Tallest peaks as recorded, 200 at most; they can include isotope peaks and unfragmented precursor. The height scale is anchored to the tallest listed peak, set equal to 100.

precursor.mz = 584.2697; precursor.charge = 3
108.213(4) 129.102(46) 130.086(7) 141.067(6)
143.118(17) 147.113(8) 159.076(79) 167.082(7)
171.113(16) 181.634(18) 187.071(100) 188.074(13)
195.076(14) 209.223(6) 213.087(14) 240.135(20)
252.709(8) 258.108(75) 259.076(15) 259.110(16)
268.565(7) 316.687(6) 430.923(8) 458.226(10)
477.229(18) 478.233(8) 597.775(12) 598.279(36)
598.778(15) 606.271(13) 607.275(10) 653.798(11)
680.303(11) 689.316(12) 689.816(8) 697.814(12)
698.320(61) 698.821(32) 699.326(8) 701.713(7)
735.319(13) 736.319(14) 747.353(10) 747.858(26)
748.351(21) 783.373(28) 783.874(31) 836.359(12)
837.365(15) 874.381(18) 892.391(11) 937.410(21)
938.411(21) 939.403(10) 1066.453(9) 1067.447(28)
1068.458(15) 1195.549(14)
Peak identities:
mz,ion
147.113,y1 +K
477.229,y5
606.271,y6 +E
735.319,y7 +E
836.359,y8 +T
937.410,y9 +T
1066.453,y10 +E
597.775,y11^2 +K
697.814,y13^2 +AE
747.353,y14^2 +V
187.071,b2 +DA
258.108,b3 +A
458.226,b9^2
129.102,y1-H2O
130.086,y1-NH3
159.076,a2
143.118,internal AV-CO
171.113,internal AV
188.074,b2 13C
259.110,b3 13C
478.233,y5 13C
607.275,y6 13C
938.411,y9 13C
Hits:
1) DAAVAEKETTEEGSGEK - 0.99
PTMs: none | Molecular formula: C70H115N19O33 | Monoisotopic mass: 1749.7905 Da | Error: -1.8 ppm | Intensity explained: 49% | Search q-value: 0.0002 | Precursor neutral mass: 1749.787 Da

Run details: This sample is of Arabidopsis thaliana origin. The sample: genotype: DCS2 overexpression (YFP tag); treatment: immunoprecipitation bait DCS2 (YFP tag). Enzyme used for proteolysis: trypsin. MS2 spectra: HCD, acquired on Orbitrap Fusion.